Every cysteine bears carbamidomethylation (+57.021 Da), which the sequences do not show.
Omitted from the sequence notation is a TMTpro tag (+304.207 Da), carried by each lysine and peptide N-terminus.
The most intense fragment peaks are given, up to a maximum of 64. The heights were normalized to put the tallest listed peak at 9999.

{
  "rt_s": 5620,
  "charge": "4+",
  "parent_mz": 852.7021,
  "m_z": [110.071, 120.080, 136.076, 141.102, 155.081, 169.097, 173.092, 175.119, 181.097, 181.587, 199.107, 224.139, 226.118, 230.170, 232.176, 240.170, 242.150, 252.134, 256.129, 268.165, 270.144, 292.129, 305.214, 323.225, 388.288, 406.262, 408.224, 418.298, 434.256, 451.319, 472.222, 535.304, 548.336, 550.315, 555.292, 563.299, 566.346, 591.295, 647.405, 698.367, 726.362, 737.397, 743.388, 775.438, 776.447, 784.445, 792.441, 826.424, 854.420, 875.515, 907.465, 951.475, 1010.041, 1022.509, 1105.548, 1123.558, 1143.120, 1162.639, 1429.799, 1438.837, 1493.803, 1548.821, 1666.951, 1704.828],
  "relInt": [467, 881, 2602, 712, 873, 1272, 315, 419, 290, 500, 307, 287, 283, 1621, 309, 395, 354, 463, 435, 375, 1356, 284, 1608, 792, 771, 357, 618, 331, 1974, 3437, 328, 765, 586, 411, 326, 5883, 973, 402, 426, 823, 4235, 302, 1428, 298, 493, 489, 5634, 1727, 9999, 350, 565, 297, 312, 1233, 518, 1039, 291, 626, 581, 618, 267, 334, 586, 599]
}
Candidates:
1. EEYQPATPGLGM[Oxidation]FVEVKDPEDK [0.98]
Modifications: oxidation on M12 | Monoisotopic mass: 3406.7788 Da | Bond coverage: 14 of 21 | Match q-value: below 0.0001 | Measured neutral mass: 3406.779 Da
Fragment assignments:
mz,ion
120.08,imm. F
136.08,imm. Y
141.10,int. PA-CO
155.08,int. PG
169.10,int. PA
173.09,int. AT
181.10,int. TP-H2O
199.11,int. TP
226.12,int. QP
252.13,int. PAT-H2O
256.13,int. TPG
268.17,int. PGL
270.14,int. PAT
292.13,int. YQ
305.21,whole tag
406.26,a1
434.26,b1
451.32,y1
472.22,int. PGLGM[Oxidation]
535.30,a2
548.34,y2-H2O
563.30,b2
566.35,y2
647.41,int. VKD
698.37,a3
726.36,b3
775.44,y8-H2O^2+
776.45,int. EVKD
784.45,y8^2+
792.44,y4
826.42,a4
854.42,b4
907.47,y5
951.48,b5
1022.51,b6
1105.55,b7-H2O
1123.56,b7
1143.12,y15^2+
1438.84,y7
1666.95,y9

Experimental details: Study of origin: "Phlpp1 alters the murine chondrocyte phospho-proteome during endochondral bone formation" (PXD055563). The biological source of the sample is Mus musculus. The sample: material: chondrocytes; extract: total protein (unenriched); fraction: 09. Digestion was done with trypsin. Acquisition was done on Orbitrap Fusion Lumos.